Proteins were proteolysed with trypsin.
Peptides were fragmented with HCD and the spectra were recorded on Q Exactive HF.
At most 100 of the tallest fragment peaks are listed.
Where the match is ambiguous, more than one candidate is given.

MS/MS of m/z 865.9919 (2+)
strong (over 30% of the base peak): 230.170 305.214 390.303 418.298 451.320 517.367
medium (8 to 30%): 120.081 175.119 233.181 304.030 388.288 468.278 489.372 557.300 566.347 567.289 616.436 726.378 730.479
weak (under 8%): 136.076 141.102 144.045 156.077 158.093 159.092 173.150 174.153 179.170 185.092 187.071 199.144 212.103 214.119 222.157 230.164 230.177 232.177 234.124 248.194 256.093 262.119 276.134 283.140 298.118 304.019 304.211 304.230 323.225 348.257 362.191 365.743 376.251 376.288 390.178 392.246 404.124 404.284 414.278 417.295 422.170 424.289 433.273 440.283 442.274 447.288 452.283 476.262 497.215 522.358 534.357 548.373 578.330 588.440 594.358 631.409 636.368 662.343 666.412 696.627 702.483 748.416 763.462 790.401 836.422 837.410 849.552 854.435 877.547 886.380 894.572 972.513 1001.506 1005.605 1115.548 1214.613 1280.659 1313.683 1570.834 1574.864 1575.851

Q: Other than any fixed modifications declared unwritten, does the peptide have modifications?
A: Yes. Present: a TMTpro tag on the N-terminus, carbamidomethylation on C7 and a TMTpro tag on K9.

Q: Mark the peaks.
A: y_1+ at 451.32, y_2+ at 566.35, y_3+ at 726.38, y_4+ at 854.44, y_5+ at 1001.51, y_6+ at 1115.55, y_7+ at 1214.61, y_8+ at 1313.68, b_1+ at 418.30, b_2+ at 517.37, b_3+ at 616.44, b_4+ at 730.48, b_5+ at 877.55, b_6+ at 1005.61, b_8+ at 1280.66, y_4-H2O+ at 836.42, y_4-NH3+ at 837.41, a_1+ at 390.30, a_2+ at 489.37, a_3+ at 588.44, a_4+ at 702.48, a_5+ at 849.55, internal VV at 199.14, internal VN at 214.12, internal NF-CO at 234.12, internal NF at 262.12, internal FQ at 276.13, internal NFQ at 390.18, internal QC[Carbamidomethyl]D at 404.12, immonium F at 120.08, intact tag at 305.21

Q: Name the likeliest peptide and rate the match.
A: [TMTpro]-LVVNFQC[Carbamidomethyl]DK[TMTpro] (prob. 0.99)

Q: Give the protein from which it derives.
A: Protein-glutamine gamma-glutamyltransferase 2 (Tgm2, Q9WVJ6), residues 663 to 671.